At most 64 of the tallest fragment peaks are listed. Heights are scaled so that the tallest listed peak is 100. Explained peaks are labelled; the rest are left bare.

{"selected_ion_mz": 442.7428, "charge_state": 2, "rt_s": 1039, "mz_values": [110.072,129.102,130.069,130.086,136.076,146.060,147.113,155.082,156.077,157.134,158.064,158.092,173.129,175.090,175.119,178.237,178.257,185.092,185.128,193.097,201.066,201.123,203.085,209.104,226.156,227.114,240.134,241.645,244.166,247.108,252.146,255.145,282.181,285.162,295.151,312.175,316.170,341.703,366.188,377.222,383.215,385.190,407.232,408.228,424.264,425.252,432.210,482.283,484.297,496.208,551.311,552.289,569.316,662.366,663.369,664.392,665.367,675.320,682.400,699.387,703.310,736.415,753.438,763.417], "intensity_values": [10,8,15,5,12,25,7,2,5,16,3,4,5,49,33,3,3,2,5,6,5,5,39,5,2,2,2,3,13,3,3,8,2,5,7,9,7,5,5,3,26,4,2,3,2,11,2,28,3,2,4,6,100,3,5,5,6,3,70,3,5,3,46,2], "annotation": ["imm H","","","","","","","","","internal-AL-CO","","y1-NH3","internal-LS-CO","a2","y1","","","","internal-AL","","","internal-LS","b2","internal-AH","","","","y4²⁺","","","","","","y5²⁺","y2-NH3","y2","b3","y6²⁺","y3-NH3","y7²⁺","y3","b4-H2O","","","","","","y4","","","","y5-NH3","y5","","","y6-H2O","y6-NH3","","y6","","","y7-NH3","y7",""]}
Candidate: MALSVAHR
Certainty: 0.99
Molecular formula: C37H65N13O10S
Monoisotopic mass: 883.4698 Da
Bonds covered: 7 of 7
Specificity: one end was not made by the enzyme

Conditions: Sample: Moorella thermoacetica ATCC 39073. Experimental condition: strain: ATCC 39073. Proteins were cut into peptides with trypsin. Instrument: Orbitrap Fusion Lumos, HCD.